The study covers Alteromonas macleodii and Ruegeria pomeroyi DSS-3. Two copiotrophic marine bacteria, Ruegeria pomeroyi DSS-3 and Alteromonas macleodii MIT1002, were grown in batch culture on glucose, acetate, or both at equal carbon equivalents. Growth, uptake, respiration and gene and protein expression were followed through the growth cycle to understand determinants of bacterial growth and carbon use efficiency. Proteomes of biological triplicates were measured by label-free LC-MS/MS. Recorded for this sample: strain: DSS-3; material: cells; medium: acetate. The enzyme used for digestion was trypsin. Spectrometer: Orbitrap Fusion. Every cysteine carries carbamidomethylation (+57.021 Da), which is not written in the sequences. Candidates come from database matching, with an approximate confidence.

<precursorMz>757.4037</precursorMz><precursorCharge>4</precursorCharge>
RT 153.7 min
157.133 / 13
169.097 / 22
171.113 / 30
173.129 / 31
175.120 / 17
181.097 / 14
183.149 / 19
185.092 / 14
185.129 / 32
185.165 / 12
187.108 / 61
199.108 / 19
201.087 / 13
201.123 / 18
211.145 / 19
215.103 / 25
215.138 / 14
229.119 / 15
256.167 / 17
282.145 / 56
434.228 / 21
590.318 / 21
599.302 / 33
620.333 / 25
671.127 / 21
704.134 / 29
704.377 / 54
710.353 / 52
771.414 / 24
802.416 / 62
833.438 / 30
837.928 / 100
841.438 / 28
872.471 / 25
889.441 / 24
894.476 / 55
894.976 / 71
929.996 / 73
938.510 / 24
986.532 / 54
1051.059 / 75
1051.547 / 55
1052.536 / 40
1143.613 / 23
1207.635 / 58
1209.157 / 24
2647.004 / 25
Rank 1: VDPTTVEAIELAIAALKDDLDKDGVSAEK (0.90)
Mods: none | Chemical formula: C131H220N32O49 | Monoisotopic mass: 3025.5707 Da | Share of listed intensity explained: 64% | Backbone bonds with an ion: 12 of 28 | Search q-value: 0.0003 | Measured neutral mass: 3025.586 Da
Assignments:
y4	434.228
y6	590.318
y8	833.438
y13^2	710.353
y15^2	802.416
y16^2	837.928
y17^2	894.476
y18^2	929.996
y18^3	620.333
y19^2	986.532
y20^2	1051.059
y23^2	1207.635
b2	215.103
a2	187.108
AI-CO internal	157.133
PT-CO internal	171.113
TV-CO internal	173.129
PT-H2O internal	181.097
AI internal	185.129
PT internal	199.108
EA internal	201.087
TV internal	201.123
VE internal	229.119
AIA internal	256.167
PTTVEA internal	599.302
y17^2 isotope	894.976